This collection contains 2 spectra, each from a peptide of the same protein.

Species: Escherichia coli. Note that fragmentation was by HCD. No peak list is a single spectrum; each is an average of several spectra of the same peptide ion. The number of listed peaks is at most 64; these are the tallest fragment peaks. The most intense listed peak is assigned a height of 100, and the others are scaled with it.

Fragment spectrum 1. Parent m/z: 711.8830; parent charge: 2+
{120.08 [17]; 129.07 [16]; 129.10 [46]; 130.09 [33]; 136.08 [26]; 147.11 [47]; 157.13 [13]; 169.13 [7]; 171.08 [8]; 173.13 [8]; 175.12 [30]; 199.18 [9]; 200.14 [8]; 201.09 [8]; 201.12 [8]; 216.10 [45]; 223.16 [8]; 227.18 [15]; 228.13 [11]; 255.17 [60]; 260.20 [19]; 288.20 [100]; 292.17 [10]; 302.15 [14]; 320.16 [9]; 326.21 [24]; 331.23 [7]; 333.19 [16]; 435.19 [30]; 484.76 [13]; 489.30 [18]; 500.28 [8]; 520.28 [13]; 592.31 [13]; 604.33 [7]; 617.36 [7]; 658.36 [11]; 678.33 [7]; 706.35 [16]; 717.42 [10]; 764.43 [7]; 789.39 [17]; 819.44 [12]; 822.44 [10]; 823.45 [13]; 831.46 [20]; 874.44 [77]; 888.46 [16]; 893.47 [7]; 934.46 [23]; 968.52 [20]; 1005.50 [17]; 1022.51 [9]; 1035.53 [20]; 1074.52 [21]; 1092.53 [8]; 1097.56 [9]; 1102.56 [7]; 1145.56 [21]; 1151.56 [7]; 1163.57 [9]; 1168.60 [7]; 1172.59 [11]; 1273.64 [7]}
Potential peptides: {"[Formyl]-LLAEHNLDASAIK": 0.99}
Ions assigned:
{120.08 [17] ?; 129.07 [16] ?; 129.10 [46] y1-18; 130.09 [33] y1-17; 136.08 [26] ?; 147.11 [47] y1; 157.13 [13] ?; 169.13 [7] ?; 171.08 [8] ?; 173.13 [8] ?; 175.12 [30] ?; 199.18 [9] ?; 200.14 [8] ?; 201.09 [8] ?; 201.12 [8] ?; 216.10 [45] ?; 223.16 [8] ?; 227.18 [15] a2; 228.13 [11] ?; 255.17 [60] b2; 260.20 [19] y2; 288.20 [100] ?; 292.17 [10] ?; 302.15 [14] ?; 320.16 [9] ?; 326.21 [24] b3; 331.23 [7] y3; 333.19 [16] ?; 435.19 [30] ?; 484.76 [13] y9(2+); 489.30 [18] y5; 500.28 [8] ?; 520.28 [13] ?; 592.31 [13] b5; 604.33 [7] y6; 617.36 [7] ?; 658.36 [11] ?; 678.33 [7] ?; 706.35 [16] b6; 717.42 [10] y7; 764.43 [7] ?; 789.39 [17] ?; 819.44 [12] b7; 822.44 [10] ?; 823.45 [13] ?; 831.46 [20] y8; 874.44 [77] ?; 888.46 [16] ?; 893.47 [7] ?; 934.46 [23] b8; 968.52 [20] y9; 1005.50 [17] b9; 1022.51 [9] ?; 1035.53 [20] ?; 1074.52 [21] b10-18; 1092.53 [8] b10; 1097.56 [9] y10; 1102.56 [7] ?; 1145.56 [21] b11-18; 1151.56 [7] y11-17; 1163.57 [9] b11; 1168.60 [7] y11; 1172.59 [11] ?; 1273.64 [7] ?}

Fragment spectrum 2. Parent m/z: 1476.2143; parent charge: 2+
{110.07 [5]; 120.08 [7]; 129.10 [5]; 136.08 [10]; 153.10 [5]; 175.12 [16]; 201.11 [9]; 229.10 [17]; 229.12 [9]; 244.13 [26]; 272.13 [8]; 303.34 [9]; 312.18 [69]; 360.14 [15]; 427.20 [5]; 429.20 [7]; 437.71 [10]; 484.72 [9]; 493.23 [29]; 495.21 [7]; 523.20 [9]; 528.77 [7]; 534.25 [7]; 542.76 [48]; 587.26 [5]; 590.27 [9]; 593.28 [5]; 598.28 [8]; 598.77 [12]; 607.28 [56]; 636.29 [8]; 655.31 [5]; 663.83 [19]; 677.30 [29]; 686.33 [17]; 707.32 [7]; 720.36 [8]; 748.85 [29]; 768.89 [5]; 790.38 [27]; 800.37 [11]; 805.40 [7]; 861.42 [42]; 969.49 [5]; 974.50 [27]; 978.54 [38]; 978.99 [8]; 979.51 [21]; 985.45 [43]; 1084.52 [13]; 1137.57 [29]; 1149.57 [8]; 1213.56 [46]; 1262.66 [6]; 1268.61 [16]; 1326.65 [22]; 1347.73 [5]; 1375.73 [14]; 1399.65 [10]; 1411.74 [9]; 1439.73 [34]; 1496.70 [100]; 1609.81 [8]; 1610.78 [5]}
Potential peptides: {"DRPM[Oxidation]AVNGQVEILPM[Oxidation]MYLALSYDHR": 0.90, "DRPM[Oxidation]AVNGQVEILPMM[Oxidation]YLALSYDHR": 0.05}
Ions assigned (first sequence):
{110.07 [5] Imm-H; 120.08 [7] ?; 129.10 [5] ?; 136.08 [10] Imm-Y; 153.10 [5] ?; 175.12 [16] y1; 201.11 [9] ?; 229.10 [17] ?; 229.12 [9] internal VE; 244.13 [26] ?; 272.13 [8] b2; 303.34 [9] ?; 312.18 [69] y2; 360.14 [15] ?; 427.20 [5] y3; 429.20 [7] ?; 437.71 [10] ?; 484.72 [9] ?; 493.23 [29] ?; 495.21 [7] ?; 523.20 [9] ?; 528.77 [7] ?; 534.25 [7] ?; 542.76 [48] ?; 587.26 [5] b5; 590.27 [9] y4; 593.28 [5] ?; 598.28 [8] ?; 598.77 [12] ?; 607.28 [56] ?; 636.29 [8] ?; 655.31 [5] b12-17(2+); 663.83 [19] b12(2+); 677.30 [29] y5; 686.33 [17] b6; 707.32 [7] ?; 720.36 [8] b13(2+); 748.85 [29] ?; 768.89 [5] b14(2+); 790.38 [27] y6; 800.37 [11] b7; 805.40 [7] ?; 861.42 [42] y7; 969.49 [5] ?; 974.50 [27] y8; 978.54 [38] ?; 978.99 [8] ?; 979.51 [21] ?; 985.45 [43] b9; 1084.52 [13] b10; 1137.57 [29] y9; 1149.57 [8] b11-64; 1213.56 [46] b11; 1262.66 [6] b12-64; 1268.61 [16] y10; 1326.65 [22] b12; 1347.73 [5] ?; 1375.73 [14] b13-64; 1399.65 [10] ?; 1411.74 [9] a13; 1439.73 [34] b13; 1496.70 [100] ?; 1609.81 [8] ?; 1610.78 [5] ?}

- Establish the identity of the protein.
  Dihydrolipoyllysine-residue succinyltransferase component of 2-oxoglutarate dehydrogenase complex (sucB, P0AFG6).

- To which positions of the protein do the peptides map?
  LLAEHNLDASAIK (121-133), DRPMAVNGQVEILPMMYLALSYDHR (353-377).

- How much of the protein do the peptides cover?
  38 of 405 amino acid residues (9%).